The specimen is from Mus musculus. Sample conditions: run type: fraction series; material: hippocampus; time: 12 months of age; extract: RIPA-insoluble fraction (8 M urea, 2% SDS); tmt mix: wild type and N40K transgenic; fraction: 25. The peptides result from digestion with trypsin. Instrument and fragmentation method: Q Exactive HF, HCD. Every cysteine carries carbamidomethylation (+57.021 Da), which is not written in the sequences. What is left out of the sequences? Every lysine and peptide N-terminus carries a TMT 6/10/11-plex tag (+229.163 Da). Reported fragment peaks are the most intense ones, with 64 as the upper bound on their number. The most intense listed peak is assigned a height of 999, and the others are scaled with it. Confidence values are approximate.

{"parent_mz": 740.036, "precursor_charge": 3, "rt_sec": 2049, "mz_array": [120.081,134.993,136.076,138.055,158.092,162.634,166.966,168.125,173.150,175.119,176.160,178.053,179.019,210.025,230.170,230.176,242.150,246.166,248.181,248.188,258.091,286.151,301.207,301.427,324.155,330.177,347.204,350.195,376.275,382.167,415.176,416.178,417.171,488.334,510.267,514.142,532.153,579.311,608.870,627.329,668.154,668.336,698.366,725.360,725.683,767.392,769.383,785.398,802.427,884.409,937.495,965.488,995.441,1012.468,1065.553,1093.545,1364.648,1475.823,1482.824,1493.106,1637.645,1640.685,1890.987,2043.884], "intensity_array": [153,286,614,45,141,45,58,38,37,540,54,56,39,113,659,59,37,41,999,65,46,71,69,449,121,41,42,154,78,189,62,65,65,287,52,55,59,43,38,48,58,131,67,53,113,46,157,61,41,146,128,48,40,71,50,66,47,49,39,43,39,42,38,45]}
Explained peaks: immonium Y 136.076 | y1-NH3 158.092 | y1 175.119 | whole tag 230.170 | y3-NH3 330.177 | y3 347.204 | y4 510.267 | b3-NH3 627.329 | y6 668.336 | b4-NH3 698.366 | b10++ 725.360 | y7 769.383 | b5-NH3 785.398 | b5 802.427 | y8 884.409 | a6 937.495 | b6 965.488 | y9-NH3 995.441 | y9 1012.468 | a7 1065.553 | b7 1093.545
Peptide: EREASYQLQDTTGYTAR (prob. 99%)
PTMs: only the fixed ones
Calculated mass: 2217.0865 Da
Share of listed intensity explained: 41%
Cleavages seen: 10 of 16
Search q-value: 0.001
Protein match: IQ motif and SEC7 domain-containing protein 2 (Iqsec2, Q5DU25)
Residues: 134-150
Neutral mass: 2217.086 Da
Order not fixed by the main ion series: E1-S5, T12-G13, T15-A16